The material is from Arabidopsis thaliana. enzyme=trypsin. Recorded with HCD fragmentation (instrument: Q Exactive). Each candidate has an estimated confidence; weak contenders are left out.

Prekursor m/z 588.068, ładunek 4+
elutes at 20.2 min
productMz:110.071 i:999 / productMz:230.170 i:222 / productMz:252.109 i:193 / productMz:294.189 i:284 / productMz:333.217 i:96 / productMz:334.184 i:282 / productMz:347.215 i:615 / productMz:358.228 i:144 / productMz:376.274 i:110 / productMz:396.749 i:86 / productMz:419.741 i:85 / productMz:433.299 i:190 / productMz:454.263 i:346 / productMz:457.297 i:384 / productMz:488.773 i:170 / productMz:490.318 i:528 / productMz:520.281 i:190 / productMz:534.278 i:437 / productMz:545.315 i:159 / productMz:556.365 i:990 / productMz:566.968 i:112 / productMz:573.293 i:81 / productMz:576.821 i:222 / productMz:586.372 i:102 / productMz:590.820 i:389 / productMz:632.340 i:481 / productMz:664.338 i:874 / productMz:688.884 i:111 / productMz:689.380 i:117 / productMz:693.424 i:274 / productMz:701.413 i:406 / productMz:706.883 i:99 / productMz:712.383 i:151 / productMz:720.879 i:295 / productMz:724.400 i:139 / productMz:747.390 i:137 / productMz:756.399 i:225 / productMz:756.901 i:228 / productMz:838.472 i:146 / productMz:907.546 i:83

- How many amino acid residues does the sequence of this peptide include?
  Peptide length = 17 residues.

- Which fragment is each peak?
  376.274,y1 +K[+229.1629]
433.299,y2 +G
490.318,y3 +G
294.189,y4(2+) +P
701.413,y5 +N
838.472,y6 +H
419.741,y6(2+)
358.228,b1 +[+229.1629]-Q
457.297,b2 +V
556.365,b3 +V
693.424,b4 +H
347.215,b4(2+)
396.749,b5(2+) +V
454.263,b6(2+) +D
534.278,b7(2+) +C[+57.0215]
590.820,b8(2+) +I
664.338,b9(2+) +M[+15.9949]
720.879,b10(2+) +L
756.399,b11(2+) +A
747.390,b11-H2O(2+)
252.109,internal-HN
110.071,H immonium
230.170,intact tag
756.901,b11(2+) M+1

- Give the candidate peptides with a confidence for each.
  [+229.1629]-QVVHVDC[+57.0215]IM[+15.9949]LAHNPGGK[+229.1629] (very strong)

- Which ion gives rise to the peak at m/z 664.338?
  The peak at m/z 664.338 comes from b9(2+), that is, the first 9 residues (QVVHVDCIM), charge 2+.

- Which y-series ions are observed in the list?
  y1, y2, y3, y4, y5 and y6.

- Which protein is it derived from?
  Flavone 3'-O-methyltransferase 1 (OMT1, Q9FK25), residues 310 to 326; number of other genes with the same peptide: 1.

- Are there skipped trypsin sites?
  No site was missed.